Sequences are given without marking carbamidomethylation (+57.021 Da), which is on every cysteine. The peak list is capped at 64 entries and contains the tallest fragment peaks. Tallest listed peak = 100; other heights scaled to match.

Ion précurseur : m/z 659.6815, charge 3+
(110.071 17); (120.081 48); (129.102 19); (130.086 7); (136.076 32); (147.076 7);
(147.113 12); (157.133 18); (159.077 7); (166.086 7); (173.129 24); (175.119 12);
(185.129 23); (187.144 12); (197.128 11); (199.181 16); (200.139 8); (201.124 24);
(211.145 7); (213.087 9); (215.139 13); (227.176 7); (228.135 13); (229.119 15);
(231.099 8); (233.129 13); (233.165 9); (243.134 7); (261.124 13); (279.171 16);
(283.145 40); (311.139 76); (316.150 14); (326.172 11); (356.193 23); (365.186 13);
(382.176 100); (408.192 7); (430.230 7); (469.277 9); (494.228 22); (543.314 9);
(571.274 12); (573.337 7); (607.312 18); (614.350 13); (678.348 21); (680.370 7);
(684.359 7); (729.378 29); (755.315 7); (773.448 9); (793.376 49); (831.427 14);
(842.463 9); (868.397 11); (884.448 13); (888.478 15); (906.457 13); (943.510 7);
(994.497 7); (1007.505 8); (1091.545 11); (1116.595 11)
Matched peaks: 147.113 y1 +K, 365.186 y3 +M(+15.99)A, 494.228 y4 +E, 607.312 y5 +I, 678.348 y6 +A, 793.376 y7 +D, 906.457 y8 +L, 1007.505 y9 +T, 228.135 b2 +LN, 356.193 b3 +Q, 469.277 b4 +I, 129.102 y1-18, 130.086 y1-17, 201.124 y2-17, 430.230 y4-64, 543.314 y5-64, 614.350 y6-64, 729.378 y7-64, 842.463 y8-64, 943.510 y9-64, 200.139 a2
Putative peptide: LNQIGTLTETLDAIEM(+15.99)AK
Estimated confidence: 0.99
PTMs: oxidation on M16
Elemental formula: C84H145N21O31S
Monoisotopic mass: 1976.0136 Da
Backbone bonds with an ion: 11 of 17
Observed mass: 1976.023 Da

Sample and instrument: Enzymatic digestion was performed using trypsin. Fragmentation by HCD; spectra measured on Orbitrap Exploris 480.